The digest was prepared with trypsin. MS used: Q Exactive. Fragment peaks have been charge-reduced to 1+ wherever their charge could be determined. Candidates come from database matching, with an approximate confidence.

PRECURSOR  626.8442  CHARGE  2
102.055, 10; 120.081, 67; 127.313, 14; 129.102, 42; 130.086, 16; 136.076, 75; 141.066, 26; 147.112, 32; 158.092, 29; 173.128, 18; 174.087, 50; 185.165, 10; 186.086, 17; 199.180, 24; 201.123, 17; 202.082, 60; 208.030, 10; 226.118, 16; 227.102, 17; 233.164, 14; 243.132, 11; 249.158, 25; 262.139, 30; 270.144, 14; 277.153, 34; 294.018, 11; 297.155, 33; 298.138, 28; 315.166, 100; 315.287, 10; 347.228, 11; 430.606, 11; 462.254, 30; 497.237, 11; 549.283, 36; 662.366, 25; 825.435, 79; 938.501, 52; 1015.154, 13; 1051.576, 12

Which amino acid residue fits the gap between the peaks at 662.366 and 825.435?
Spacing 163.069 -> tyrosine (Y), residue mass 163.063.

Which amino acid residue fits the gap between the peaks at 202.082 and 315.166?
That is a gap of 113.084, so it matches leucine or isoleucine (L/I) (residue mass 113.084).

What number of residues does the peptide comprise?
Peptide length = 11 residues.

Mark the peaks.
315.166 = b3, 825.435 = y7, 136.076 = immonium Y, 202.082 = b2, 174.087 = a2, 129.102 = y1-H2O, 549.283 = y5, 277.153 = internal-LY, 297.155 = b3-H2O, 147.112 = y1, 462.254 = y4, 262.139 = y2, 298.138 = b3-NH3, 249.158 = internal-LY-CO, 662.366 = y6, 173.128 = internal-SL-CO, 201.123 = internal-SL, 130.086 = y1-NH3

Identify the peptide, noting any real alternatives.
NSLLYLSSIDK
Assignment confidence: confident

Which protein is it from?
Proteasome regulatory particle lid subunit (DASC09_038750, A0AAV5QNQ5, Saccharomycopsis crataegensis), residues 202 to 212.

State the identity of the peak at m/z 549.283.
m/z 549.283 is assigned as y5, that is, the last 5 residues (SSIDK), charge 1+.

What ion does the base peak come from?
m/z 315.166, ion b3, the first 3 residues (NSL), charge 1+.

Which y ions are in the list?
y1, y2, y4, y5, y6 and y7.